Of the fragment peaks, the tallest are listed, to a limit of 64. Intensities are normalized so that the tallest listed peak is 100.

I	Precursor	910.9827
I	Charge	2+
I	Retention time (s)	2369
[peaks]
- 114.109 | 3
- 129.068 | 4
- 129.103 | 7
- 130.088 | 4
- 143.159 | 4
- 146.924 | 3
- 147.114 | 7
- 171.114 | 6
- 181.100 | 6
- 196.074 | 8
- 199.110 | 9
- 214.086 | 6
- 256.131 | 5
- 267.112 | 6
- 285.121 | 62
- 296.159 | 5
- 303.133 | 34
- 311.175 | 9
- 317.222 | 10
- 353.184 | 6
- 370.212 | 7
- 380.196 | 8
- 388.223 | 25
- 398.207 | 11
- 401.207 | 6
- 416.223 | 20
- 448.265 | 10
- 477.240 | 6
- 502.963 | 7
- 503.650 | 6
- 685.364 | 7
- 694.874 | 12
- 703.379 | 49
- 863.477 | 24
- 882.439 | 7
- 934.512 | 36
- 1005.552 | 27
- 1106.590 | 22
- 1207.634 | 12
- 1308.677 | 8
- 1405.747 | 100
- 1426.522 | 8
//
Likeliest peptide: IGSSAPTTTAANTSLMGIK (99%)
Error: +8.7 ppm | Matched intensity: 82% | Bond coverage: 11 of 18 | Protein: Ankyrin repeat domain-containing protein 17 (ANKRD17, O75179) | Precursor neutral mass: 1819.951 Da | Residues whose order the peaks leave open: I1-G2, S3-A5, N12-L15, G17-I18
Peaks accounted for: 129.103 = y1-H2O, 130.088 = y1-NH3, 147.114 = y1, 171.114 = b2, 181.100 = PT-H2O internal, 199.110 = PT internal, 256.131 = SAP internal, 285.121 = NTS-H2O internal, 303.133 = NTS internal, 317.222 = y3, 388.223 = a5, 398.207 = b5-H2O, 401.207 = PTTT internal, 416.223 = b5, 448.265 = y4, 694.874 = y14-NH3++, 703.379 = y14++, 863.477 = y8, 934.512 = y9, 1005.552 = y10, 1106.590 = y11, 1207.634 = y12, 1308.677 = y13, 1405.747 = y14

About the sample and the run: The sample analysed here came from Homo sapiens. The proteins had been digested by trypsin. How were the ions fragmented? By HCD.